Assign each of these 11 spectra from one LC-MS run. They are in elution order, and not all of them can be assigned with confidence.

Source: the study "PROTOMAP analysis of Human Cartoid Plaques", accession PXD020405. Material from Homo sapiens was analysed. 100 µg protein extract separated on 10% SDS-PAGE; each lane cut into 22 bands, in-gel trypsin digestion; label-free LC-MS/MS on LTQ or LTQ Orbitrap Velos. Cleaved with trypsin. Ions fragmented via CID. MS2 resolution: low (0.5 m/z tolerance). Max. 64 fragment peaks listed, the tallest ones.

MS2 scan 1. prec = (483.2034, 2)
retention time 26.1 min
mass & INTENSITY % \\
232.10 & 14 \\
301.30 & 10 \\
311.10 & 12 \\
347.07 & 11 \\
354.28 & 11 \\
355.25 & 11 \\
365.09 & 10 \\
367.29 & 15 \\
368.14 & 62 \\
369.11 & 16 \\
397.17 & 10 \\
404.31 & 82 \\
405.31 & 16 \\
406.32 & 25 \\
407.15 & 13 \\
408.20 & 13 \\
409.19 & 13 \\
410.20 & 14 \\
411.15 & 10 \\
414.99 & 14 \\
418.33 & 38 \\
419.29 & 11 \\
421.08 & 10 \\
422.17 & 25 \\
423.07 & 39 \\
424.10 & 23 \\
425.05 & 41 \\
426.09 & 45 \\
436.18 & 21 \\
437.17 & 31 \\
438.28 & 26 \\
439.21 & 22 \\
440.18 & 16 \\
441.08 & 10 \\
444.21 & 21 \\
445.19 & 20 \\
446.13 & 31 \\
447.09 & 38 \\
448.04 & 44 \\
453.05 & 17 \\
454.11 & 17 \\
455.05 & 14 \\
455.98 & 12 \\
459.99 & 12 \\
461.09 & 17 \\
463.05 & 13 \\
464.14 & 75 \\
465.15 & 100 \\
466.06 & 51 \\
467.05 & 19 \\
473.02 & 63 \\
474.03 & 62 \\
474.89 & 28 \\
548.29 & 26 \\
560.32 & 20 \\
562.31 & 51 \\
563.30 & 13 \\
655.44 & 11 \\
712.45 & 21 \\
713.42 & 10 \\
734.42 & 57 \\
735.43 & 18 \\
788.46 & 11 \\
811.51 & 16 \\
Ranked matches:
1. AC(cam)C(pam)GVPC(cam)K - 0.90
Elemental formula: C37H64N12O12S3
Matched intensity: 24%
Protein: Collagen alpha-3(VI) chain (COL6A3, P12111)
Peaks accounted for: 232.10 (b2), 368.14 (y6 2+), 404.31 (y3), 405.31 (y3 isotope), 406.32 (b3), 448.04 (y7 2+), 560.32 (y5), 562.31 (b5), 563.30 (b5 isotope), 734.42 (y6), 735.43 (y6 isotope)

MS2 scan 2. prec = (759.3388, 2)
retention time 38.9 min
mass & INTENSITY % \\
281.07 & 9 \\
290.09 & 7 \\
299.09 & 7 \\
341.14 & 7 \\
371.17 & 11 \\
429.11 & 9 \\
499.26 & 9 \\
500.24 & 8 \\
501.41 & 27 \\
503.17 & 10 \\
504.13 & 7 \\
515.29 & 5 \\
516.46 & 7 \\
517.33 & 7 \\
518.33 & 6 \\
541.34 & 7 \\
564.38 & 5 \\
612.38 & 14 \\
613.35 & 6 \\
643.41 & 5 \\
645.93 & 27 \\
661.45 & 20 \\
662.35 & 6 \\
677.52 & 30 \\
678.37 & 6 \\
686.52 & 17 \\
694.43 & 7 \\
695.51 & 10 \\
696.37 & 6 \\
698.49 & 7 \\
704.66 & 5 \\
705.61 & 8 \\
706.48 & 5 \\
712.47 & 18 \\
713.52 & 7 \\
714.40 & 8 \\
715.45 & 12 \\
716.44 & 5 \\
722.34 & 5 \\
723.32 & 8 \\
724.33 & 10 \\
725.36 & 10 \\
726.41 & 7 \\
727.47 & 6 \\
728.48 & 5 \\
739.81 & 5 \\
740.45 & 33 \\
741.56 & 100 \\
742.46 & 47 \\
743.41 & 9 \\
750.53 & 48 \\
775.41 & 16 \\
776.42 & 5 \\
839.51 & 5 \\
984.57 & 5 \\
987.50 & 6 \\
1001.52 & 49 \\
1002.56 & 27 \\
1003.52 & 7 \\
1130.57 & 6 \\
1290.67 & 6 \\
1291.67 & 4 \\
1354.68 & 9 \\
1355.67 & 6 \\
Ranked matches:
1. QVC(cam)EPENPC(pam)KDK - 0.70
Peaks accounted for: 371.17 (b3-NH3), 499.26 (b4-H2O), 501.41 (y8 2+), 517.33 (b4), 564.38 (y4), 643.41 (y5-H2O), 645.93 (y10 2+), 661.45 (y5), 662.35 (y5 isotope), 677.52 (b11-H2O 2+), 686.52 (b11 2+ or y11-H2O 2+), 695.51 (y11 2+), 715.45 (a6), 725.36 (b6-H2O), 750.53 (precursor-H2O 2+), 775.41 (y6), 776.42 (y6 isotope), 839.51 (b7-H2O), 984.57 (y8-NH3), 1001.52 (y8), 1002.56 (y8 isotope), 1130.57 (y9), 1290.67 (y10), 1291.67 (y10 isotope), 1354.68 (b11-NH3), 1355.67 (b11-NH3 isotope)

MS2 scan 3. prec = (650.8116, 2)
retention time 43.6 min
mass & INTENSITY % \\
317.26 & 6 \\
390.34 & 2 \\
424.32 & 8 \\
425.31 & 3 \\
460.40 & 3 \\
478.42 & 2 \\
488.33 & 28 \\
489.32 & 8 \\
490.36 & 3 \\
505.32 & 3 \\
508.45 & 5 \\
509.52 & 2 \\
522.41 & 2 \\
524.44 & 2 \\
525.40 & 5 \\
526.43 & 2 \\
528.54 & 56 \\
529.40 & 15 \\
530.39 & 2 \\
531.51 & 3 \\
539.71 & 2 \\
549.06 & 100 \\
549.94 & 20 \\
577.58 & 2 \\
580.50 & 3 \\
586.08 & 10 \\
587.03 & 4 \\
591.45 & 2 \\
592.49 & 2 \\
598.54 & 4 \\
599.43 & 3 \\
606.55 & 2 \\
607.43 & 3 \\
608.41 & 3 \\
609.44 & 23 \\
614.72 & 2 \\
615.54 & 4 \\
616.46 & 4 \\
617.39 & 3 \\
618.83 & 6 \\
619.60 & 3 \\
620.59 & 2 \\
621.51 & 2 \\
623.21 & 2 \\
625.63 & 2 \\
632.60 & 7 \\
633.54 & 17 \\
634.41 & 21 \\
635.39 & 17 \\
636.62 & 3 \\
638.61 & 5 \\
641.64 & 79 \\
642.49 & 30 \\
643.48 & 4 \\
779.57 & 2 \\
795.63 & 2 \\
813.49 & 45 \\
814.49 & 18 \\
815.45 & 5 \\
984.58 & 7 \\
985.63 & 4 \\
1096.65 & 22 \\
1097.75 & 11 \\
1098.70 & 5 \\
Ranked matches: no confident match

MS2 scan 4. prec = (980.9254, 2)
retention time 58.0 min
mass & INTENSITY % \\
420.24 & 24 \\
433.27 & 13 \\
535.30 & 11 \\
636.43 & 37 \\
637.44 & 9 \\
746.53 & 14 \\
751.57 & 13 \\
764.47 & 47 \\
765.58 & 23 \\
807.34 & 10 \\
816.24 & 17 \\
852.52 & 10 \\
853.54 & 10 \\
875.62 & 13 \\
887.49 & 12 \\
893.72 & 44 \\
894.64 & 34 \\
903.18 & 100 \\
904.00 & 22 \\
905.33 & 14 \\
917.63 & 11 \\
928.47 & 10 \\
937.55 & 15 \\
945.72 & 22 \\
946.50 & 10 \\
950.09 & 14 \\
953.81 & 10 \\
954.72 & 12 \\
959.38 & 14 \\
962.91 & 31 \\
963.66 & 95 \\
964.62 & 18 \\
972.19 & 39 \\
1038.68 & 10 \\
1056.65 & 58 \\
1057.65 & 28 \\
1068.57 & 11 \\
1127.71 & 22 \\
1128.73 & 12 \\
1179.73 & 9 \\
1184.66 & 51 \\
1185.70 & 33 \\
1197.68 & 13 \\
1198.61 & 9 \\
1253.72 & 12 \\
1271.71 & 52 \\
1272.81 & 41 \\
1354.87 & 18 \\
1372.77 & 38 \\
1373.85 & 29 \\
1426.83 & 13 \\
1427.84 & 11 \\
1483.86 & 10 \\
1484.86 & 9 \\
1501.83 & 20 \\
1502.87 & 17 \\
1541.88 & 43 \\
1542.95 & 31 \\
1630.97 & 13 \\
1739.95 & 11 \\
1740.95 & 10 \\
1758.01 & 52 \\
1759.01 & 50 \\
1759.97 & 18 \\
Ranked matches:
1. GVC(pam)EETSGAYEKTDTDGK - 0.90
Elemental formula: C79H125N21O35S
Matched intensity: 65%
Protein: Protein AMBP (AMBP, P02760)
Peaks accounted for: 420.24 (y4), 535.30 (y5), 636.43 (y6), 637.44 (y6 isotope), 746.53 (y7-H2O), 751.57 (y14 2+), 764.47 (y7), 765.58 (y7 isotope), 816.24 (y15 2+), 875.62 (y8-H2O), 887.49 (b9-H2O), 893.72 (y8), 903.18 (y16 2+), 972.19 (precursor-H2O 2+), 1038.68 (y9-H2O), 1056.65 (y9), 1057.65 (y9 isotope), 1068.57 (b10), 1127.71 (y10), 1128.73 (y10 isotope), 1184.66 (y11), 1185.70 (y11 isotope), 1197.68 (b11), 1198.61 (b11 isotope), 1253.72 (y12-H2O), 1271.71 (y12), 1272.81 (y12 isotope), 1372.77 (y13), 1373.85 (y13 isotope), 1426.83 (b13), 1427.84 (b13 isotope), 1483.86 (y14-H2O), 1484.86 (y14-H2O isotope), 1501.83 (y14), 1502.87 (y14 isotope), 1541.88 (b14), 1542.95 (b14 isotope), 1630.97 (y15)

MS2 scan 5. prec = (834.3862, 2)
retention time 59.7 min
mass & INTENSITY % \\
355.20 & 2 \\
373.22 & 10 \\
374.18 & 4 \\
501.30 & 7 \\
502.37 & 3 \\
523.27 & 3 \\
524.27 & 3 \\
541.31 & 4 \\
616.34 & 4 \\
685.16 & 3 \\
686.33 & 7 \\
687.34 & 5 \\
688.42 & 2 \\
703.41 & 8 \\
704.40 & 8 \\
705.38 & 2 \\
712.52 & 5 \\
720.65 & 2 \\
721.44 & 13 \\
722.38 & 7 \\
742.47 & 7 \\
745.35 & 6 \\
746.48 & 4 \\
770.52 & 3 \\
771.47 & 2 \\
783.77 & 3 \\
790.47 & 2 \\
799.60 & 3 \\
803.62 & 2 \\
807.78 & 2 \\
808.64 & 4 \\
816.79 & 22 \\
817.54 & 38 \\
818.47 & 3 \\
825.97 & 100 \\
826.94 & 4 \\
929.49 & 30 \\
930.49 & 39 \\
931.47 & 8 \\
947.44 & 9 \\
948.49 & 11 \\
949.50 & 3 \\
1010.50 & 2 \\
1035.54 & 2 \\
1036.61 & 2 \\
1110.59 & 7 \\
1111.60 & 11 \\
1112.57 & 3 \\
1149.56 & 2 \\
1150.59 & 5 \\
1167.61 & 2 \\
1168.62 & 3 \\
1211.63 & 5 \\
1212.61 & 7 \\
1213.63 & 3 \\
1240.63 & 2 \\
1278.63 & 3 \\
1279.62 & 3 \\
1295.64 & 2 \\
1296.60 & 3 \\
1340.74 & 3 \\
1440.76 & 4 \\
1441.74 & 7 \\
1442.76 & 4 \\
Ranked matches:
1. QVTQTYW(ox)EDQPTR - 0.90
Elemental formula: C72H106N20O26
Matched intensity: 35%
Protein: Thrombospondin-2 (THBS2, P35442)
Peaks accounted for: 355.20 (y3-H2O), 373.22 (y3), 501.30 (y4), 502.37 (y4 isotope), 541.31 (b5-NH3), 616.34 (y5), 703.41 (b6-H2O), 704.40 (b6-NH3), 705.38 (b6-NH3 isotope), 721.44 (b6), 722.38 (b6 isotope), 745.35 (y6), 746.48 (y6 isotope), 770.52 (y12 2+), 930.49 (y7-NH3), 931.47 (y7-NH3 isotope), 947.44 (y7), 1035.54 (b8-NH3), 1110.59 (y8), 1149.56 (b9-H2O), 1150.59 (b9-NH3), 1167.61 (b9), 1211.63 (y9), 1278.63 (b10-NH3), 1295.64 (b10), 1440.76 (y11)

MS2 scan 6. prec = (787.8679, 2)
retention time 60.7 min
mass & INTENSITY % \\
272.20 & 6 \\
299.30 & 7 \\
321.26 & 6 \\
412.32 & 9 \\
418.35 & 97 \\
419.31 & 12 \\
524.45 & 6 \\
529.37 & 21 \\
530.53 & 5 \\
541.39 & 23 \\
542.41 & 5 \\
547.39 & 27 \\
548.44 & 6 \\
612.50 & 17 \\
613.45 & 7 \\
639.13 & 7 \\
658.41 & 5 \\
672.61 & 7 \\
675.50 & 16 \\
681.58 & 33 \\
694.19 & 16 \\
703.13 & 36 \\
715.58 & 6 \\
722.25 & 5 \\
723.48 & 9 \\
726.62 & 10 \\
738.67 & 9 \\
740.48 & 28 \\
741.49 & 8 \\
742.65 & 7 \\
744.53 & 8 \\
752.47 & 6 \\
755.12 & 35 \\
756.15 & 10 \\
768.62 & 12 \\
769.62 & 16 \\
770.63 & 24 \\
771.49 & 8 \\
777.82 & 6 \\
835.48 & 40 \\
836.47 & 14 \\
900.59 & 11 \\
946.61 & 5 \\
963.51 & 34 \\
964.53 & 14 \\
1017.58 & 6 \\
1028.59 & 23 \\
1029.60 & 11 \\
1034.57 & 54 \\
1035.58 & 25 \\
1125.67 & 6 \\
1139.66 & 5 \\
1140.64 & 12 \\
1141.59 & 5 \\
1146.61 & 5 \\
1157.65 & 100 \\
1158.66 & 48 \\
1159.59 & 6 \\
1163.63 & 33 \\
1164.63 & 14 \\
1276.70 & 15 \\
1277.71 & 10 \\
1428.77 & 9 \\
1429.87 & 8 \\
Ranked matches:
1. VAQLEAQC(cam)QEPC(pam)K - 0.90
Elemental formula: C64H107N19O23S2
Matched intensity: 79%
Protein: Fibrinogen gamma chain (FGG, P02679)
Peaks accounted for: 299.30 (b3), 321.26 (y2), 412.32 (b4), 418.35 (y3), 419.31 (y3 isotope), 524.45 (b5-NH3), 529.37 (y4-H2O), 530.53 (y4-H2O isotope), 541.39 (b5), 542.41 (b5 isotope), 547.39 (y4), 548.44 (y4 isotope), 612.50 (b6), 613.45 (b6 isotope), 639.13 (y10 2+), 658.41 (y5-NH3), 675.50 (y5), 703.13 (y11 2+), 723.48 (b7-NH3), 738.67 (y12 2+), 740.48 (b7), 741.49 (b7 isotope), 835.48 (y6), 836.47 (y6 isotope), 900.59 (b8), 946.61 (y7-NH3), 963.51 (y7), 964.53 (y7 isotope), 1017.58 (y8-NH3), 1028.59 (b9), 1029.60 (b9 isotope), 1034.57 (y8), 1035.58 (y8 isotope), 1139.66 (b10-H2O), 1140.64 (b10-NH3), 1141.59 (b10-NH3 isotope), 1146.61 (y9-NH3), 1157.65 (b10), 1158.66 (b10 isotope), 1163.63 (y9), 1164.63 (y9 isotope), 1276.70 (y10), 1277.71 (y10 isotope), 1428.77 (b12), 1429.87 (b12 isotope)

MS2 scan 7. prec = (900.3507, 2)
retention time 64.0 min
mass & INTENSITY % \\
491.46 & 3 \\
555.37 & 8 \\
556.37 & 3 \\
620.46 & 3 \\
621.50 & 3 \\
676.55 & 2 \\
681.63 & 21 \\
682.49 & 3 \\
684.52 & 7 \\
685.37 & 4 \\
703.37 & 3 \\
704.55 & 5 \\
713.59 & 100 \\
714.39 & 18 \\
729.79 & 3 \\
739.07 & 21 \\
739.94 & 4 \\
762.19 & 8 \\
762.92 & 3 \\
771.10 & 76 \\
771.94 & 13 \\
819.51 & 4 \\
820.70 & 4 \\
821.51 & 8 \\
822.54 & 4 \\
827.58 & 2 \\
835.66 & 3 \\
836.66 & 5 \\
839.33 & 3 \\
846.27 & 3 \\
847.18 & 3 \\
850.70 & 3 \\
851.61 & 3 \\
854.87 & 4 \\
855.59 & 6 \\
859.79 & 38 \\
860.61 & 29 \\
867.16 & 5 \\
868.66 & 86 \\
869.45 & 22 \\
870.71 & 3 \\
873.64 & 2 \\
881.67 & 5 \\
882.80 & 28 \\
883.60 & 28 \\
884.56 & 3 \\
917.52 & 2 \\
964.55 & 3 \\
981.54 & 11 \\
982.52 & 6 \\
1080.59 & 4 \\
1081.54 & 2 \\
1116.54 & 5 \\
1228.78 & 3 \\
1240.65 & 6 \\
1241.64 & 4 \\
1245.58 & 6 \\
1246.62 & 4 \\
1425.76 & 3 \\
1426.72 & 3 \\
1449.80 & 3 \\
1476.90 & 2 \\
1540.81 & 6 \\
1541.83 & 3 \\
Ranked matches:
1. C(cam)VN(deam)GQC(cam)VC(cam)HEGFM(ox)GK - 0.80
2. C(cam)VNGQ(deam)C(cam)VC(cam)HEGFM(ox)GK - 0.15
The peaks do not settle the modification site.
Protein: Tenascin (TNC, P24821)
Peaks accounted for (first sequence): 491.46 (y8 2+), 555.37 (y5), 556.37 (y5 isotope), 684.52 (y6), 685.37 (y6 isotope), 703.37 (b6-NH3), 713.59 (y12 2+), 762.19 (y13-H2O 2+), 771.10 (y13 2+), 819.51 (b7), 821.51 (y7), 822.54 (y7 isotope), 964.55 (y8-NH3), 981.54 (y8), 982.52 (y8 isotope), 1080.59 (y9), 1081.54 (y9 isotope), 1116.54 (b9), 1240.65 (y10), 1241.64 (y10 isotope), 1245.58 (b10), 1246.62 (b10 isotope), 1425.76 (y12), 1426.72 (y12 isotope), 1449.80 (b12), 1540.81 (y13), 1541.83 (y13 isotope)

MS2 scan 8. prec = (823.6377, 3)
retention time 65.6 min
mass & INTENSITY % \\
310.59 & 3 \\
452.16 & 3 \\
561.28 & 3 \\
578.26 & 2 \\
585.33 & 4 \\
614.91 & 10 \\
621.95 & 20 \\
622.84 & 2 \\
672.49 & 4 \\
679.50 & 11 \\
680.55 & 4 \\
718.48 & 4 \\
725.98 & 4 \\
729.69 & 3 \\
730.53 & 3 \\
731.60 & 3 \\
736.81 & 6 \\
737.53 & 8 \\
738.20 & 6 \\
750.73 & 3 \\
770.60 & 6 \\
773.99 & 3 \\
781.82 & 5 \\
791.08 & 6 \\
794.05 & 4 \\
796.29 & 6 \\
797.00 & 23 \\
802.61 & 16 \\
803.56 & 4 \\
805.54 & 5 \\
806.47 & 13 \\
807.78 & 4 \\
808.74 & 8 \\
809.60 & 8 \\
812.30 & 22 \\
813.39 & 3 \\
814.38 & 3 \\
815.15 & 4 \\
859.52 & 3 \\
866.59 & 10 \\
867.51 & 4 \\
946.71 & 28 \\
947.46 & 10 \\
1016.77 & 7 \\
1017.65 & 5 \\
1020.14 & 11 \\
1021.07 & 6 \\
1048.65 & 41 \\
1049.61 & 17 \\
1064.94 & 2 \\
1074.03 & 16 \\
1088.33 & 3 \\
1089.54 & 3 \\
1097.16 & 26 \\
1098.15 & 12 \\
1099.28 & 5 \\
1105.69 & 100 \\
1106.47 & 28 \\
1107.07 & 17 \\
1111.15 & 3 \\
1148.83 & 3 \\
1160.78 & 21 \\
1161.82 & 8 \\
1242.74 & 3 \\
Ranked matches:
1. C(cam)VNGM(ox)C(cam)VC(cam)DDGYTGEDC(pam)RDR - 0.35
Peaks accounted for: 561.28 (b5-NH3), 578.26 (b5), 621.95 (y10 2+), 679.50 (y11 2+), 736.81 (y12 2+), 738.20 (b6), 866.59 (y14 2+), 946.71 (y15 2+), 1020.14 (y16 2+), 1048.65 (y17 2+), 1105.69 (y18 2+)

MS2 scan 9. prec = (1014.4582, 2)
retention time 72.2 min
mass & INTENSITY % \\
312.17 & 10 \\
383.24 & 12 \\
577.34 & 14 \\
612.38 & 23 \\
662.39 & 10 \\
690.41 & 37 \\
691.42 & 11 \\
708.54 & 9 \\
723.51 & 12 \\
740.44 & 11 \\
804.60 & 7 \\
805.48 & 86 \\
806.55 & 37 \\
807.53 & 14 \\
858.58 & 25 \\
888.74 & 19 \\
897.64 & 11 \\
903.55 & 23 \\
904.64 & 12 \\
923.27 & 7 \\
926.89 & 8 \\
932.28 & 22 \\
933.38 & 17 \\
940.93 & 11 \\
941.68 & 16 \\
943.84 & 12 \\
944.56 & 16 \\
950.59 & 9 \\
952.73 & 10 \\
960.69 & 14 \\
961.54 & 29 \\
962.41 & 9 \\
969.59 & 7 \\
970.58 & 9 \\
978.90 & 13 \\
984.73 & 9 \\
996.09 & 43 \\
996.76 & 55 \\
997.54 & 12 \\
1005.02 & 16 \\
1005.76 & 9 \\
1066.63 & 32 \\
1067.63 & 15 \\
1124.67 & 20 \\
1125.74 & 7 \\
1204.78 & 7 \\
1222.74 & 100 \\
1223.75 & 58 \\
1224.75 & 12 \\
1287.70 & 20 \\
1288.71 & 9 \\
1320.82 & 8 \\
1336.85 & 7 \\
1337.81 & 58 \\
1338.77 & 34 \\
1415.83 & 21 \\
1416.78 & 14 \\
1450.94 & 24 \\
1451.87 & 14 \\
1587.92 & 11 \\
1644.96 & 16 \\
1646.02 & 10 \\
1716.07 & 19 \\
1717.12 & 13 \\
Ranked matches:
1. C(cam)H(ox)AGHLNGVYYQGGTYSK - 0.20
2. C(cam)HAGH(ox)LNGVYYQGGTYSK - 0.15
The peaks do not settle the modification site.
Peaks accounted for (first sequence): 612.38 (y6), 723.51 (y7-NH3), 740.44 (y7), 903.55 (y8), 904.64 (y8 isotope), 941.68 (b17 2+), 944.56 (b9-H2O), 1005.76 (precursor-H2O 2+), 1066.63 (y9), 1067.63 (y9 isotope), 1204.78 (y11-H2O), 1222.74 (y11), 1223.75 (y11 isotope), 1288.71 (b11), 1336.85 (y12), 1416.78 (b12)

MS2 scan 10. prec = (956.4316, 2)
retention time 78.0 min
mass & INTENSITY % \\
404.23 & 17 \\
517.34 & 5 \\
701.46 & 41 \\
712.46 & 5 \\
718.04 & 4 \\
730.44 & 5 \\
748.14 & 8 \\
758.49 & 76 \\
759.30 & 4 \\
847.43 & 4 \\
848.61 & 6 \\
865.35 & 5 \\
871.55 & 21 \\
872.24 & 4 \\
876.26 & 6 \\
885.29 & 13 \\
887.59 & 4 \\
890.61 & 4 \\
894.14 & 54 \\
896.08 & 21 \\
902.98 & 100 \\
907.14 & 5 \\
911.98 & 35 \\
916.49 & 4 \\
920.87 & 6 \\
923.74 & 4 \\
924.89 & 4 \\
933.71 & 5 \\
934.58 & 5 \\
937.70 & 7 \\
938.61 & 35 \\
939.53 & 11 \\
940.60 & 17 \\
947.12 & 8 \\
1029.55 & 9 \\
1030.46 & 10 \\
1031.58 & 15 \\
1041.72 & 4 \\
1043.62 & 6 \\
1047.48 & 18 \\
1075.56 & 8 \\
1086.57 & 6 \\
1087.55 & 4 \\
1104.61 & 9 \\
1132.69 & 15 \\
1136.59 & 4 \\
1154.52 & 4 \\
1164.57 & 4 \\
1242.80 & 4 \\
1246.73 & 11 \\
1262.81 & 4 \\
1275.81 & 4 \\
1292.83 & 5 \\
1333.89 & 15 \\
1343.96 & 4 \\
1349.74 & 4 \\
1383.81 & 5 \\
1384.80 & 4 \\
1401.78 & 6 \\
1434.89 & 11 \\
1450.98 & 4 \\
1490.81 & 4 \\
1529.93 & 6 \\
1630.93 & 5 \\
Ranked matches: unassigned

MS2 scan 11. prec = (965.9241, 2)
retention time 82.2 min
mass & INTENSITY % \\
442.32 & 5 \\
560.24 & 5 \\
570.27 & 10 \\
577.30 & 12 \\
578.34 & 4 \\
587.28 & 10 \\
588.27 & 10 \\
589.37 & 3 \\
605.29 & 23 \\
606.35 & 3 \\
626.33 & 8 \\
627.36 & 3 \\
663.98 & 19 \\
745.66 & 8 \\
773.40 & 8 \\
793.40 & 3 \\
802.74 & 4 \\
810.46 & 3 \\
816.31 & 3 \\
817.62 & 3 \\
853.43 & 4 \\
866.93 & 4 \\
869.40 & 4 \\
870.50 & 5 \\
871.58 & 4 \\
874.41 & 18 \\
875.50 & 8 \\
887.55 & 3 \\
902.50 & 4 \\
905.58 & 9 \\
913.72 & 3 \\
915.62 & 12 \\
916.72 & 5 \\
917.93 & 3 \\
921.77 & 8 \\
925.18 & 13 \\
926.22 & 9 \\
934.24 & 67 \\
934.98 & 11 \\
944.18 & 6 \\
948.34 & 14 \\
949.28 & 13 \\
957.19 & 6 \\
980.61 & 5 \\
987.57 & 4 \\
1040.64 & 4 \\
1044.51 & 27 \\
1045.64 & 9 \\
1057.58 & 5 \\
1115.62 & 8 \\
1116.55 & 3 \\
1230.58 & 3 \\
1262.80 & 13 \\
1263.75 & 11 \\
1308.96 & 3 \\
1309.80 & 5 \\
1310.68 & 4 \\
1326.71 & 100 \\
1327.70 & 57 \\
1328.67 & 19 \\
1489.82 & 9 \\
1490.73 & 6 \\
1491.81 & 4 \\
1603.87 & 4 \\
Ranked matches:
1. TPENYPNAGLTM(ox)NYC(pam)R - 0.70
Peaks accounted for: 442.32 (b4), 577.30 (a5), 587.28 (b5-H2O), 588.27 (b5-NH3), 589.37 (b5-NH3 isotope), 605.29 (b5), 606.35 (b5 isotope), 626.33 (y4), 627.36 (y4 isotope), 663.98 (y11 2+), 745.66 (y12 2+), 773.40 (y5), 816.31 (b7), 866.93 (y14 2+), 869.40 (b8-H2O), 870.50 (b8-NH3), 874.41 (y6), 875.50 (y6 isotope), 887.55 (b8), 915.62 (y15 2+), 987.57 (y7), 1040.64 (b10-NH3), 1044.51 (y8), 1045.64 (y8 isotope), 1057.58 (b10), 1115.62 (y9), 1116.55 (y9 isotope), 1326.71 (y11), 1327.70 (y11 isotope), 1489.82 (y12), 1490.73 (y12 isotope), 1603.87 (y13)